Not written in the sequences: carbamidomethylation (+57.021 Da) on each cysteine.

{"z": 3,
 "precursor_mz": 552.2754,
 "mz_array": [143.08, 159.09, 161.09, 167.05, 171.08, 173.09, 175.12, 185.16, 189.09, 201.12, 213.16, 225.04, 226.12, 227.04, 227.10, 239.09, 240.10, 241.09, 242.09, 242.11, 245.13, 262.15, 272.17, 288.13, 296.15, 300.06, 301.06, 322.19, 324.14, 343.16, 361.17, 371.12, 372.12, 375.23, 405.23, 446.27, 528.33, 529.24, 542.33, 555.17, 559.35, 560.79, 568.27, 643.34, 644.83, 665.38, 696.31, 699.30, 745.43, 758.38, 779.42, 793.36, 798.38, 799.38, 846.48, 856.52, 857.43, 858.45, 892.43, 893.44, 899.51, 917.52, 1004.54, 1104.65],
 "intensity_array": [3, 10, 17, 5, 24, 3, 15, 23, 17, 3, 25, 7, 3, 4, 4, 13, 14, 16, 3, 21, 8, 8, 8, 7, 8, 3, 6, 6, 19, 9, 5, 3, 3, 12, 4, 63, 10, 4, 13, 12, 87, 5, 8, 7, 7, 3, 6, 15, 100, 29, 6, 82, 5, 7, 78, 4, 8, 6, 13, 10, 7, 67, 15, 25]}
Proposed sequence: HWPFMVVN[+0.9840]DAGRPK (prob. 60%)
Peak identities:
imm(W): 159.09
a2: 296.15
y6++: 322.19
b2: 324.14
y5: 528.33
b4: 568.27
y6: 643.34
b5: 699.30
y7: 758.38
b6: 798.38
y8: 857.43

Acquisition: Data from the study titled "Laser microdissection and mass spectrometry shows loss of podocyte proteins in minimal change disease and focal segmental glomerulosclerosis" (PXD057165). Sample source (organism): Homo sapiens. FFPE kidney sections on PEN slides, deparaffinized; glomeruli laser-microdissected; proteins extracted by heating at 98°C in Tris/zwittergent, reduced with TCEP, alkylated with iodoacetamide, digested with trypsin/LysC; label-free LC-MS/MS on Q Exactive. Peptides were produced with trypsin as the protease. MS instrument: Q Exactive.